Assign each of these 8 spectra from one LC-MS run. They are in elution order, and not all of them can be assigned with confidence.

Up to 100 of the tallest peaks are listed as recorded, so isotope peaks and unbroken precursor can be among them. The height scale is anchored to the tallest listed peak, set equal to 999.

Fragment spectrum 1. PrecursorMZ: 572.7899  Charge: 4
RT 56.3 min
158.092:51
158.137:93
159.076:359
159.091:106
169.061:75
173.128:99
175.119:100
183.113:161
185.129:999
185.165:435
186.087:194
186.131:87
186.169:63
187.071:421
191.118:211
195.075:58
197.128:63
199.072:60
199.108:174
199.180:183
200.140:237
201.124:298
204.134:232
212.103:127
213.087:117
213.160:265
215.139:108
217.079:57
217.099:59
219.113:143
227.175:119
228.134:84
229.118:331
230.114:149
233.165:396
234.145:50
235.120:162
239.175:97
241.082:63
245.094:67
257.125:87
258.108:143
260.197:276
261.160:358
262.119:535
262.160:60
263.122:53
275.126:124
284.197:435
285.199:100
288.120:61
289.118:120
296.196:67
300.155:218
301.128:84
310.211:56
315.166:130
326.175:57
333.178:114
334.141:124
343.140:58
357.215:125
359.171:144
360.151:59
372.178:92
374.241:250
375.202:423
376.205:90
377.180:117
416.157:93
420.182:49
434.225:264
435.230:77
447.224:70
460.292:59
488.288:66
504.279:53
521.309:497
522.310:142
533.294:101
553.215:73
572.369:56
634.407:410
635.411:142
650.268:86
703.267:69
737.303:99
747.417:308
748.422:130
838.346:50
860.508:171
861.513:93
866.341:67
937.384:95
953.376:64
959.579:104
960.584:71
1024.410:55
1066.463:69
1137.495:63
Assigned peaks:
* 260.20 = y2
* 374.24 = y3
* 521.31 = y4
* 261.16 = y4 2+
* 187.07 = b2
* 258.11 = b3
* 357.22 = y3-NH3
* 504.28 = y4-NH3
* 169.06 = b2-H2O
* 241.08 = b3-NH3
* 159.08 = a2
* 230.11 = a3
* 522.31 = y4 isotope
Possible peptides:
1. AN[Deamidated]AFLSPHHYDSEAILFNIK [0.60]

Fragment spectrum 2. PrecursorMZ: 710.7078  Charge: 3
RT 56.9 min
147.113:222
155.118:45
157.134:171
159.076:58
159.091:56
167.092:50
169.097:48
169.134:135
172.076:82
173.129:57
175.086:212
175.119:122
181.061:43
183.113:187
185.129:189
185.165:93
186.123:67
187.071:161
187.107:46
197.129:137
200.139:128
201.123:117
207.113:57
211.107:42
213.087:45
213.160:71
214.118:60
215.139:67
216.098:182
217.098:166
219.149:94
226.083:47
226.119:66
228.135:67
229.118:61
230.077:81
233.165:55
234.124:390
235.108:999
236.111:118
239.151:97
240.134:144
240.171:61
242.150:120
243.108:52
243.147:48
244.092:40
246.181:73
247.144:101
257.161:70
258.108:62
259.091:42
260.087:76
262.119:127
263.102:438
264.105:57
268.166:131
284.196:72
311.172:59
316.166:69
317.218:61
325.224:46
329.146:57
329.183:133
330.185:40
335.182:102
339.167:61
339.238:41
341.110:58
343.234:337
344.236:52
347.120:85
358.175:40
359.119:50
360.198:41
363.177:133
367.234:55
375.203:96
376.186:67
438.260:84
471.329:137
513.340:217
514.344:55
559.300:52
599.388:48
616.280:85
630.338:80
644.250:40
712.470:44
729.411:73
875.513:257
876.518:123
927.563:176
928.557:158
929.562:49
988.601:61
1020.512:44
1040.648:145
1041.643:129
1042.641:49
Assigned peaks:
* 147.11 = y1
* 246.18 = y2
* 343.23 = y3
* 471.33 = y4
* 599.39 = y5
* 712.47 = y6
* 927.56 = y8
* 1040.65 = y9
* 263.10 = b2
* 376.19 = b3
* 325.22 = y3-H2O
* 358.18 = b3-H2O
* 235.11 = a2
* 242.15 = int(LAG)
* 258.11 = int(AGE)
* 311.17 = int(ISQ-H2O)
* 329.15 = int(DNV)
* 329.18 = int(ISQ)
* 341.11 = int(EDN-H2O)
* 359.12 = int(EDN)
* 236.11 = a2 isotope
* 264.11 = b2 isotope
* 330.19 = int(ISQ) isotope
* 344.24 = y3 isotope
* 1041.64 = y9 isotope
* 1042.64 = y9 2nd isotope
Possible peptides:
1. N[Deamidated]FLAGEEDNVISQIQKPVK [0.50]
2. NFLAGEEDN[Deamidated]VISQIQKPVK [0.40]
Positional isomers that this scan does not fully resolve.

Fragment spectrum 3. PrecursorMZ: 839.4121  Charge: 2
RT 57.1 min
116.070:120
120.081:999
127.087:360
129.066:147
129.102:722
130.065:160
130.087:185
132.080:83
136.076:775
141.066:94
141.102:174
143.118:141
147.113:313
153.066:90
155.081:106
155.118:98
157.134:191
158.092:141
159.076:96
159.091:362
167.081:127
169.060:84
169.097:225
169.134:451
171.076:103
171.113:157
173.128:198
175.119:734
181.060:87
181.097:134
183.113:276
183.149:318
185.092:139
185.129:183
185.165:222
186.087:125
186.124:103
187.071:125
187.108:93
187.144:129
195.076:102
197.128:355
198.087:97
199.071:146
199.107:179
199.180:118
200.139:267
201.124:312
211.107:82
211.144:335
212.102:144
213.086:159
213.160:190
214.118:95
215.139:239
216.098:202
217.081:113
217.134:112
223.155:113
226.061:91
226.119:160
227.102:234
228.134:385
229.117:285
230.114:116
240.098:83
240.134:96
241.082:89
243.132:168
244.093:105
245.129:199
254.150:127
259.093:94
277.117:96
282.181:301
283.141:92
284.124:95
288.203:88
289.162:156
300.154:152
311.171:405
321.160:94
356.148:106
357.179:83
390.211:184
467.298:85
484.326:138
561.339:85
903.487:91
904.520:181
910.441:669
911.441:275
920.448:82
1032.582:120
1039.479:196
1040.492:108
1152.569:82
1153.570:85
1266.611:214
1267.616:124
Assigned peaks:
* 175.12 = y1
* 390.21 = y4
* 910.44 = y8
* 1039.48 = y9
* 1152.57 = y10
* 1266.61 = y11
* 216.10 = b3
* 158.09 = y1-NH3
* 198.09 = b3-H2O
* 120.08 = imm. F
* 911.44 = y8 isotope
* 1153.57 = y10 isotope
* 1267.62 = y11 isotope
Possible peptides:
1. GSAPVNLEPFFESAGR [0.85]
Calculated monoisotopic mass: 1676.8158 Da

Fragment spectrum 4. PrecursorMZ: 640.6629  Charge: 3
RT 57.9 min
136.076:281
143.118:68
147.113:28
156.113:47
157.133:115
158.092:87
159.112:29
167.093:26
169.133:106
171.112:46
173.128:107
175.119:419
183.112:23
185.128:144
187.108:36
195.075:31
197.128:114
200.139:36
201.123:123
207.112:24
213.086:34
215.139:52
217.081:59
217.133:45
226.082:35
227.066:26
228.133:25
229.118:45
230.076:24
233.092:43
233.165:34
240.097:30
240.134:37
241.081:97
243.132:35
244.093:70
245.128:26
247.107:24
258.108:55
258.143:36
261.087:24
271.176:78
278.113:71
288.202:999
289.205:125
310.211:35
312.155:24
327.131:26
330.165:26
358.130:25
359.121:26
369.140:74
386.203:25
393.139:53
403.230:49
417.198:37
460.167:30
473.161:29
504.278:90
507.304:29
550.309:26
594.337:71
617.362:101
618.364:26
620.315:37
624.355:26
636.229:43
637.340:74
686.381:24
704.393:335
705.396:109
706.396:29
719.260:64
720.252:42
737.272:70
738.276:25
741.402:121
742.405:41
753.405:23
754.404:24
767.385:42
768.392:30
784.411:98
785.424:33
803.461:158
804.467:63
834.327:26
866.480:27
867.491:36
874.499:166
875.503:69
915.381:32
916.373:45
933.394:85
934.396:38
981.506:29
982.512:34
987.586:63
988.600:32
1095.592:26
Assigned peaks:
* 175.12 = y1
* 288.20 = y2
* 403.23 = y3
* 504.28 = y4
* 617.36 = y5
* 704.39 = y6
* 803.46 = y7
* 874.50 = y8
* 987.59 = y9
* 278.11 = b2
* 393.14 = b3
* 636.23 = b5
* 737.27 = b6
* 834.33 = b7
* 933.39 = b8
* 158.09 = y1-NH3
* 271.18 = y2-NH3
* 386.20 = y3-NH3
* 686.38 = y6-H2O
* 261.09 = b2-NH3
* 719.26 = b6-H2O
* 720.25 = b6-NH3
* 915.38 = b8-H2O
* 916.37 = b8-NH3
* 143.12 = int(AV-CO)
* 157.13 = int(IA-CO)
* 159.11 = int(VS-CO)
* 169.13 = int(PV-CO)
* 171.11 = int(AV)
* 173.13 = int(SL-CO)
* 183.11 = int(SL-H2O)
* 185.13 = int(IA)
* 187.11 = int(VS)
* 197.13 = int(PV)
* 201.12 = int(SL)
* 215.14 = int(LT)
* 217.08 = int(DT)
* 229.12 = int(DI)
* 230.08 = int(ND)
* 240.13 = int(AVS-H2O)
* 244.09 = int(DQ)
* 258.14 = int(AVS)
* 310.21 = int(PVI)
* 312.16 = int(LTD-H2O)
* 330.17 = int(LTD)
* 359.12 = int(DQD)
* 417.20 = int(SLTD)
* 460.17 = int(DQDT)
* 473.16 = int(NDQD)
* 136.08 = imm. Y
* 289.21 = y2 isotope
* 618.36 = y5 isotope
* 705.40 = y6 isotope
* 706.40 = y6 2nd isotope
* 738.28 = b6 isotope
* 804.47 = y7 isotope
* 875.50 = y8 isotope
* 934.40 = b8 isotope
Possible peptides:
1. YNDQDTPVIAVSLTDIR [0.99]
Calculated monoisotopic mass: 1918.9636 Da

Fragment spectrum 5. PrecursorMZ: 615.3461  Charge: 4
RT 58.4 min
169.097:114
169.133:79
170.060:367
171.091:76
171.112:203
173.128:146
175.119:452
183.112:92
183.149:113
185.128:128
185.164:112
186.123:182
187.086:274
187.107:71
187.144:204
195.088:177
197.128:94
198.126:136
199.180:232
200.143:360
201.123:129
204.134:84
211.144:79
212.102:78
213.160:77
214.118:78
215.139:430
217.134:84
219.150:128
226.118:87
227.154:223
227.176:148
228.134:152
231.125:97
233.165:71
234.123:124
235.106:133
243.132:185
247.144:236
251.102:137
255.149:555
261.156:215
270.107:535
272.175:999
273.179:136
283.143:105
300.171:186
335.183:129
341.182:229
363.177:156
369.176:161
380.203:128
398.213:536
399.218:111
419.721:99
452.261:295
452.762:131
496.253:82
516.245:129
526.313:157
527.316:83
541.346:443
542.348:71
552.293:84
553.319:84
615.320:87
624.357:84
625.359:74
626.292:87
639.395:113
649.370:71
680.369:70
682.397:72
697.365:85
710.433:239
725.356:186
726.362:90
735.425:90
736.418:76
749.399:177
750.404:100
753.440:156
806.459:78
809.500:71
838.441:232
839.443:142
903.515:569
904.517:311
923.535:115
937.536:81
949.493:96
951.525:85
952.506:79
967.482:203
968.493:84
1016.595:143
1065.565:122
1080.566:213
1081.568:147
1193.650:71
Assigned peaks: none made
Possible peptides: no reliable match

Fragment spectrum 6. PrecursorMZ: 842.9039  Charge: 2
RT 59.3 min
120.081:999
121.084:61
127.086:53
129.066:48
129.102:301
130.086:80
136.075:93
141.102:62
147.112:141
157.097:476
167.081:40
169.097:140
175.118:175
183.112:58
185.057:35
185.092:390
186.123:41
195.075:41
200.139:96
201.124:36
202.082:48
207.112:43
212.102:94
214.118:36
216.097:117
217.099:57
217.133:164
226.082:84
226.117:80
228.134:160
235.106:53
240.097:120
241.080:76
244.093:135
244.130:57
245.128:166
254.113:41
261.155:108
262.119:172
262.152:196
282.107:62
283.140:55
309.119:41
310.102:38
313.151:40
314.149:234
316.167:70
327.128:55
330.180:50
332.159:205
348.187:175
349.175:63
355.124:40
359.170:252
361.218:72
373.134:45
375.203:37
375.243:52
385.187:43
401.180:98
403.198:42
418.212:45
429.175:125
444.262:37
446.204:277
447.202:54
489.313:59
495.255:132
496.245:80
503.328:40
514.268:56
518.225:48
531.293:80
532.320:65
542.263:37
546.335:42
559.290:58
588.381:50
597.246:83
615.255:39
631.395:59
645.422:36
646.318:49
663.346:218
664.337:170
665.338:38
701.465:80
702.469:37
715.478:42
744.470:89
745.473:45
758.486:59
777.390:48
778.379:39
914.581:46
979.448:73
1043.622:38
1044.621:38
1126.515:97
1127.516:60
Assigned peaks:
* 147.11 = y1
* 261.16 = y2
* 348.19 = y3
* 495.26 = y4
* 663.35 = y6
* 777.39 = y7
* 979.45 = y9
* 1126.52 = y10
* 185.09 = b2
* 332.16 = b3
* 446.20 = b4
* 559.29 = b5
* 129.10 = y1-H2O
* 130.09 = y1-NH3
* 244.13 = y2-NH3
* 330.18 = y3-H2O
* 646.32 = y6-NH3
* 167.08 = b2-H2O
* 314.15 = b3-H2O
* 429.18 = b4-NH3
* 542.26 = b5-NH3
* 157.10 = a2
* 531.29 = a5
* 141.10 = int(PA-CO)
* 169.10 = int(PA)
* 200.14 = int(NI-CO)
* 202.08 = int(SN)
* 207.11 = int(FS-CO)
* 212.10 = int(NP)
* 217.10 = int(FS-H2O)
* 217.13 = int(PF-CO)
* 228.13 = int(NI)
* 235.11 = int(FS)
* 245.13 = int(PF)
* 262.12 = int(FN)
* 283.14 = int(NPA)
* 316.17 = int(PAF)
* 327.13 = int(N[Deamidated]NP)
* 359.17 = int(PFN)
* 375.20 = int(FNI)
* 403.20 = int(PAFS)
* 120.08 = imm. F
* 121.08 = imm. F isotope
* 1127.52 = y10 isotope
Possible peptides:
1. SPFNIFSN[Deamidated]NPAFSNK [0.80]
2. SPFNIFSNN[Deamidated]PAFSNK [0.15]
Positional isomers that this scan does not fully resolve.

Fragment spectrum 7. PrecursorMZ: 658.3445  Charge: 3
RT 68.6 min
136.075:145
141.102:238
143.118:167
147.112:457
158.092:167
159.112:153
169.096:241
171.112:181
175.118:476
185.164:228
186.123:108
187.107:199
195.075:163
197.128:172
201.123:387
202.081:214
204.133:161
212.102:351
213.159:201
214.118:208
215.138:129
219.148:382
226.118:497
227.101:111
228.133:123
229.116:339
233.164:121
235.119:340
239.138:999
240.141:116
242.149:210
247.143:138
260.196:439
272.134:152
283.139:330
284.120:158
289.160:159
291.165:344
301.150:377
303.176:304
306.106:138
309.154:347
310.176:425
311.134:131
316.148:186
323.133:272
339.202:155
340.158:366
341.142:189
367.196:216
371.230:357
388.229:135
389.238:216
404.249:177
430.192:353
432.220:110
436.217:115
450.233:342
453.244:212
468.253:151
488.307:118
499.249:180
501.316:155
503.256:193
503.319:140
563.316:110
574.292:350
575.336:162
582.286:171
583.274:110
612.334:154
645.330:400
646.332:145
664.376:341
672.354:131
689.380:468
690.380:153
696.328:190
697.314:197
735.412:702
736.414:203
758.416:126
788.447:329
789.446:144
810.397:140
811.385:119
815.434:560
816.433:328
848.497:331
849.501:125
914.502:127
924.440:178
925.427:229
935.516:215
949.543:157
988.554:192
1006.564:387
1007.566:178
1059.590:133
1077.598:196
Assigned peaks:
* 147.11 = y1
* 260.20 = y2
* 389.24 = y3
* 488.31 = y4
* 575.34 = y5
* 689.38 = y6
* 788.45 = y7
* 935.52 = y8
* 212.10 = b2
* 340.16 = b3
* 453.24 = b4
* 582.29 = b5
* 697.31 = b6
* 810.40 = b7
* 925.43 = b8
* 371.23 = y3-H2O
* 672.35 = y6-NH3
* 195.08 = b2-NH3
* 323.13 = b3-NH3
* 436.22 = b4-NH3
* 283.14 = int(VNS-H2O)
* 301.15 = int(VNS)
* 316.15 = int(SVE)
* 339.20 = int(PQL)
* 430.19 = int(NSVE)
* 583.27 = int(PQLQ[Deamidated]D)
* 690.38 = y6 isotope
* 789.45 = y7 isotope
Possible peptides:
1. NPQLQ[Deamidated]DLDIFVNSVEIK [0.95]
Calculated monoisotopic mass: 1972.0153 Da

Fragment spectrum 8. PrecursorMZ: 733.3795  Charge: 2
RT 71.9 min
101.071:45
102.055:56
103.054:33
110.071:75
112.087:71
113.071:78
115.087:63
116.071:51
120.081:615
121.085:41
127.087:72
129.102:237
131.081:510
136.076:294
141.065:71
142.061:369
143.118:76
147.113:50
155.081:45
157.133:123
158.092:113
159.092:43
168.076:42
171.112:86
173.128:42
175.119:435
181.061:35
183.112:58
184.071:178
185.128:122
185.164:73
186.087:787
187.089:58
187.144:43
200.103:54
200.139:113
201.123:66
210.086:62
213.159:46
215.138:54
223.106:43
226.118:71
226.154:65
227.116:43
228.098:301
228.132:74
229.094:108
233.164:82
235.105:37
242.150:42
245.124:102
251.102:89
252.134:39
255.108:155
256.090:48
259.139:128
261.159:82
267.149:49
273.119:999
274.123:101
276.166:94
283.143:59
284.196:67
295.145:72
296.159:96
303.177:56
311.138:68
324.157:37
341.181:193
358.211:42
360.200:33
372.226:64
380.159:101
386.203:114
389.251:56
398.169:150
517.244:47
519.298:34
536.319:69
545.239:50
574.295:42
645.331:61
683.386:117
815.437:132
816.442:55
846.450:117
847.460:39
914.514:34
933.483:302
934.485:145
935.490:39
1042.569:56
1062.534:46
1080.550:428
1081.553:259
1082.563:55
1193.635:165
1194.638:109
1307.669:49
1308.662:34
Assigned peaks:
* 175.12 = y1
* 276.17 = y2
* 389.25 = y3
* 536.32 = y4
* 683.39 = y5
* 846.45 = y6
* 933.48 = y7
* 1080.55 = y8
* 1193.64 = y9
* 1307.67 = y10
* 273.12 = b2
* 386.20 = b3
* 158.09 = y1-NH3
* 259.14 = y2-NH3
* 372.23 = y3-NH3
* 1062.53 = y8-H2O
* 645.33 = y10-H2O 2+
* 255.11 = b2-H2O
* 256.09 = b2-NH3
* 131.08 = a1
* 245.12 = a2
* 358.21 = a3
* 187.14 = int(LT-CO)
* 200.14 = int(NI-CO)
* 215.14 = int(LT)
* 223.11 = int(SY-CO)
* 228.13 = int(NI)
* 233.16 = int(IF-CO)
* 235.11 = int(FS)
* 251.10 = int(SY)
* 261.16 = int(IF)
* 267.15 = int(FF-CO)
* 283.14 = int(YF-CO)
* 295.15 = int(FF)
* 311.14 = int(YF)
* 380.16 = int(FSY-H2O)
* 398.17 = int(FSY)
* 545.24 = int(FSYF)
* 112.09 = imm. R-NH3
* 120.08 = imm. F
* 136.08 = imm. Y
* 121.09 = imm. F isotope
* 274.12 = b2 isotope
* 847.46 = y6 isotope
* 934.49 = y7 isotope
* 935.49 = y7 2nd isotope
* 1081.55 = y8 isotope
* 1082.56 = y8 2nd isotope
* 1194.64 = y9 isotope
* 1308.66 = y10 isotope
Possible peptides:
1. [Carbamidomethyl]-TNIFSYFFLTR [0.85]
Calculated monoisotopic mass: 1464.7402 Da

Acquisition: Proteolysis: trypsin. Fragment ions were generated by HCD.